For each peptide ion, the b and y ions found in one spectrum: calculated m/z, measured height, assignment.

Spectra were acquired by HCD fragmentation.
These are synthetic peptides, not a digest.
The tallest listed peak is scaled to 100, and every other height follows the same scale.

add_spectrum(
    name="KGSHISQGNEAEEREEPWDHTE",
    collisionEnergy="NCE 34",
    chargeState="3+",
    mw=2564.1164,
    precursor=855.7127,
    x=np.array([148.0604, 249.1081, 273.1557, 386.1670, 410.2146, 501.1940, 519.7518, 523.2987, 599.7598, 610.3307, 664.2811, 738.3893, 762.3635, 784.3260, 795.4108, 826.8848, 891.4061, 909.4537, 914.3745, 939.9325, 1021.9197, 1032.9722, 1038.4963, 1078.4618, 1090.4856]),
    I=np.array([15, 32, 7, 44, 54, 16, 10, 55, 6, 11, 8, 7, 6, 19, 6, 10, 37, 6, 8, 12, 17, 7, 12, 8, 100]),
    annotation=["y1", "y2", "b3", "y3", "b4", "y4", "b10++", "b5", "y9++", "b6", "y10++", "b7", "b14++", "y6", "b8", "b15++", "b16++", "b9", "y15++", "b17++", "y17++", "b18++", "b10", "y18++", "b19++"]
)

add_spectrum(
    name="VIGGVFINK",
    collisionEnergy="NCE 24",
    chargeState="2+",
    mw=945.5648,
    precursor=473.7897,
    x=np.array([147.1128, 213.1598, 261.1557, 261.1577, 270.1812, 310.6920, 327.2027, 339.2027, 374.2398, 424.2554, 426.2711, 521.3082, 573.3395, 620.3766, 677.3981, 686.4236, 734.4196, 800.4665, 847.5036]),
    I=np.array([1, 26, 3, 3, 2, 1, 1, 1, 1, 5, 1, 4, 1, 1, 4, 1, 100, 1, 8]),
    annotation=["y1", "b2", "y2", "y4++", "b3", "y5++", "b4", "y6++", "y3", "y8++", "b5", "y4", "b6", "y5", "y6", "b7", "y7", "b8", "y8"]
)

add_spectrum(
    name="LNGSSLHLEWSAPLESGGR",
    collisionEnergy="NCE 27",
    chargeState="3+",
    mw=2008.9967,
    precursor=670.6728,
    x=np.array([175.1190, 228.1343, 358.1903, 376.1939, 393.7089, 476.2484, 505.2365, 612.8040, 618.3206, 648.3226, 696.8489, 715.3734, 786.4105, 873.4424, 891.9421, 948.9636, 951.4894, 1059.5217, 1188.5643, 1295.6378, 1301.6484]),
    I=np.array([5, 17, 72, 13, 7, 4, 23, 6, 15, 4, 6, 100, 12, 15, 55, 30, 8, 10, 4, 8, 4]),
    annotation=["y1", "b2", "y7++", "y4", "y8++", "b9++", "y5", "b11++", "y6", "b12++", "b13++", "y7", "y8", "y9", "y17++", "y18++", "b9", "y10", "y11", "b12", "y12"]
)

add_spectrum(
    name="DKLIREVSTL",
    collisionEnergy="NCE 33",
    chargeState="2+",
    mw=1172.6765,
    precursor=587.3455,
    x=np.array([132.1019, 233.1496, 244.1292, 320.1816, 357.2133, 378.2242, 419.2500, 427.7584, 470.2973, 471.2744, 521.7982, 529.8320, 626.3984, 704.3937, 755.4410, 817.4778, 854.5094, 930.5618, 941.5414, 1042.5891]),
    I=np.array([75, 63, 54, 11, 42, 7, 28, 11, 10, 18, 20, 22, 7, 36, 18, 80, 34, 100, 24, 10]),
    annotation=["y1", "y2", "b2", "y3", "b3", "b6++", "y4", "b7++", "b4", "b8++", "b9++", "y9++", "b5", "y6", "b6", "y7", "b7", "y8", "b8", "b9"]
)

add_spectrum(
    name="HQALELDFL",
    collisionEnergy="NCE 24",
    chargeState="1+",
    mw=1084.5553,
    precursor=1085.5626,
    x=np.array([266.1248, 337.1619, 450.2459, 579.2885, 692.3726, 807.3995, 820.4451, 948.5037, 954.4680]),
    I=np.array([20, 13, 31, 46, 55, 92, 12, 17, 100]),
    annotation=["b2", "b3", "b4", "b5", "b6", "b7", "y7", "y8", "b8"]
)

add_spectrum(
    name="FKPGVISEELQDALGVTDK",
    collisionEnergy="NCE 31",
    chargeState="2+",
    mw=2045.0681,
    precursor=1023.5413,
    x=np.array([147.1128, 262.1397, 276.1707, 363.1874, 462.2558, 519.2773, 529.3133, 632.3614, 642.3973, 672.3457, 703.3985, 729.4294, 818.4254, 858.4720, 885.9597, 946.4840, 950.0071, 987.5146, 1059.5681, 1188.6107, 1228.6572, 1317.6532, 1343.6842, 1404.6853, 1414.7213, 1517.7693, 1527.8053, 1616.8378, 1673.8593, 1683.8953, 1770.9120]),
    I=np.array([15, 13, 17, 45, 8, 43, 3, 16, 6, 3, 26, 2, 20, 3, 100, 19, 12, 2, 17, 20, 2, 18, 5, 52, 4, 27, 5, 4, 6, 2, 25]),
    annotation=["y1", "y2", "b2", "y3", "y4", "y5", "b5", "y6", "b6", "b12++", "y7", "b7", "y8", "b8", "y17++", "y9", "y18++", "b9", "y10", "y11", "b11", "y12", "b12", "y13", "b13", "y14", "b14", "y15", "y16", "b16", "y17"]
)

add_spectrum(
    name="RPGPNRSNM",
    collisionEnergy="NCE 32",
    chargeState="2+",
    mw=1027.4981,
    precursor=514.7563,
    x=np.array([150.0583, 254.1611, 339.6934, 436.7058, 440.2308, 507.2344, 775.3516, 872.4043]),
    I=np.array([19, 26, 21, 32, 31, 9, 17, 100]),
    annotation=["y1", "b2", "b6++", "y8++", "b8++", "y4", "y7", "y8"]
)

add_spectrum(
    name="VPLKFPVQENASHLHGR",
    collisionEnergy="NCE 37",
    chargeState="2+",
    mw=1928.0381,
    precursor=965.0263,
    x=np.array([175.1190, 197.1284, 232.1404, 310.2125, 369.1993, 438.3075, 482.2834, 585.3759, 619.3423, 672.8420, 706.3743, 746.3762, 777.4114, 891.4543, 1020.4969, 1148.5555, 1247.6239, 1344.6768, 1491.7451]),
    I=np.array([9, 100, 14, 26, 32, 19, 16, 28, 8, 6, 13, 6, 8, 27, 14, 15, 9, 95, 16]),
    annotation=["y1", "b2", "y2", "b3", "y3", "b4", "y4", "b5", "y5", "y12++", "y6", "y13++", "y7", "y8", "y9", "y10", "y11", "y12", "y13"]
)